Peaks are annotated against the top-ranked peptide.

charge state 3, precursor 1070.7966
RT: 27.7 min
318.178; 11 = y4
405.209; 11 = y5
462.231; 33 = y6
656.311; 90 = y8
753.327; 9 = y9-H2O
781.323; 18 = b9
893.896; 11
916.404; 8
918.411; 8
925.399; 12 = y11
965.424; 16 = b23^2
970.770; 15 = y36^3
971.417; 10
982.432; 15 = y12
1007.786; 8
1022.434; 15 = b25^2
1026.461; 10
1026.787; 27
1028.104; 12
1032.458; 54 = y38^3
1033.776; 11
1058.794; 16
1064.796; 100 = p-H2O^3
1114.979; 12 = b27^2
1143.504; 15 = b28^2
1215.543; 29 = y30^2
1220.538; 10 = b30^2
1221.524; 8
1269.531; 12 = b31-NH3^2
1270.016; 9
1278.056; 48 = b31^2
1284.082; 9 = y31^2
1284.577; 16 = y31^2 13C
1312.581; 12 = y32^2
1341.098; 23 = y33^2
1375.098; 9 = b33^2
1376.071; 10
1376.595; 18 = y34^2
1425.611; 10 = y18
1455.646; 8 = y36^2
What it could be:
1. DGQGTAGGHGSGGGQRPGGGHGSGGGQGPGDGHGSGGGK: 0.90
Elemental formula: C123H188N52O51
Monoisotopic mass: 3209.3716 Da
Matched intensity: 81%
Bonds covered: 17 of 38
Source protein: Insulin receptor substrate 4 (IRS4, O14654)
Measured neutral mass: 3209.368 Da
Stretches of unproven order: G2-Q3, G4-T5, G10-H21, G22-S23, G26-Q27, P29-G30, G32-H33, G36-K39

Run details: Material from Homo sapiens was analysed. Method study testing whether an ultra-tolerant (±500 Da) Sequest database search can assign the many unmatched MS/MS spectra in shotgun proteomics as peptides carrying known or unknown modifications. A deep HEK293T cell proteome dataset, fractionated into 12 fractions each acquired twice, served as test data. Sample details: strain: HEK293T; material: cells; method: Q Exactive, data-dependent MS/MS. The protein sample was treated with trypsin for digestion. MS/MS fragmentation: HCD.